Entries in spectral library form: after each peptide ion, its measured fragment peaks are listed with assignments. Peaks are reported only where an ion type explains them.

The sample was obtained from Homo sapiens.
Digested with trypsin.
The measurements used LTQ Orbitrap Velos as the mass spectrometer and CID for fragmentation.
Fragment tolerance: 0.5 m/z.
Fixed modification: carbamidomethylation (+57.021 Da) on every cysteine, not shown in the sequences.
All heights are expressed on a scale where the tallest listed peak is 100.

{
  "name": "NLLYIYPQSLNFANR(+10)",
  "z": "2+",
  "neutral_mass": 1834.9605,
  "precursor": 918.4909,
  "MZ": [341.2, 504.3, 517.3, 589.3, 600.3, 610.2, 617.3, 631.3, 744.3, 763.4, 764.4, 780.4, 877.4, 941.5, 959.5, 1005.5, 1039.4, 1040.4, 1056.4, 1057.4, 1205.6, 1206.6, 1219.5, 1220.6, 1319.6, 1332.6, 1333.6, 1495.6, 1496.7],
  "int": [6, 7, 2, 3, 4, 3, 7, 5, 4, 10, 3, 11, 3, 2, 3, 4, 3, 2, 100, 28, 4, 2, 52, 18, 2, 17, 11, 15, 10],
  "ion": ["b3", "b4", "y4", "a5", "b5-NH3", "y10++", "b5", "y5", "y6", "b6-NH3", "b6-NH3 M+1", "b6", "b7", "y8-H2O", "y8", "b8", "y9-NH3", "y9-NH3 M+1", "y9", "y9 M+1", "b10", "b10 M+1", "y10", "y10 M+1", "b11", "y11", "y11 M+1", "y12", "y12 M+1"]
}
Estimated probability: 0.99